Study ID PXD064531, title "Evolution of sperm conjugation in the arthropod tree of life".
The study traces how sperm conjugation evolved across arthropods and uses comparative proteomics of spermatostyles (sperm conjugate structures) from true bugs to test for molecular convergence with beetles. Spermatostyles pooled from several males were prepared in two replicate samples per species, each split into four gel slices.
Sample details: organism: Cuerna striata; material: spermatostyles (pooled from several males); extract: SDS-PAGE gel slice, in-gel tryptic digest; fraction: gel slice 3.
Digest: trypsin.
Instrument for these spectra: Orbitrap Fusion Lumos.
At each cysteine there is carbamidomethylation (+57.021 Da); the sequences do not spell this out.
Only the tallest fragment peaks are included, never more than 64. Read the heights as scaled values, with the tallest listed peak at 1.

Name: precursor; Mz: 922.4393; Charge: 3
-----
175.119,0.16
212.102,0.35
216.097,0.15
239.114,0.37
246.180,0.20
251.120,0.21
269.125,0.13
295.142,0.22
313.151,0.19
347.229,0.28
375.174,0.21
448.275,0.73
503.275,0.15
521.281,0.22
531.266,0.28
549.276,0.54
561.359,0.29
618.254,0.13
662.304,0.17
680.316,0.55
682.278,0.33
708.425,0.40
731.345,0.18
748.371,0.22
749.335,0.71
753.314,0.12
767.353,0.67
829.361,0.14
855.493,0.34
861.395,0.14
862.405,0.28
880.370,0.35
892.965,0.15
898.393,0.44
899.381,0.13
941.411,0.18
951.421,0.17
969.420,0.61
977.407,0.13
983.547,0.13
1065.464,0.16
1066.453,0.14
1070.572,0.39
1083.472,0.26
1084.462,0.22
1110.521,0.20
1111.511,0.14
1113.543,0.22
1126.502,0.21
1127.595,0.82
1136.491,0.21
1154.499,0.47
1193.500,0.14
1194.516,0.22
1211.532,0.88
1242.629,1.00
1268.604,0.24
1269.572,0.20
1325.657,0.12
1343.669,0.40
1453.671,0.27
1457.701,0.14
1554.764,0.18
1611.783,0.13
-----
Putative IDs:
1) HTGPGVMSMANAGPNTN[Deamidated]GSQFFITTVK: 98%
Modified residues: deamidation on N17
Error: +0.4 ppm
Bonds covered: 21 of 26
Stretches of unproven order: H1-T2, G3-V6, V26-K27
Ions assigned:
212.10  internal PN
216.10  internal NT
239.11  b2
246.18  y2
269.13  internal GPN
295.14  internal FF
313.15  internal PNT
347.23  y3
375.17  b4-18
448.28  y4
521.28  a6
531.27  b6-18
549.28  b6
561.36  y5
662.30  b7-18
680.32  b7
708.43  y6
749.34  b8-18
767.35  b8
855.49  y7
880.37  b9-18
898.39  b9
951.42  b10-18
969.42  b10
983.55  y8
1065.46  b11-18
1066.45  b11-17
1070.57  y9
1083.47  b11
1126.50  a12
1127.60  y10
1136.49  b12-18
1154.50  b12
1193.50  b13-18
1194.52  b13-17
1211.53  b13
1242.63  y11
1325.66  y12-18
1343.67  y12
1457.70  y13
1554.76  y14
1611.78  y15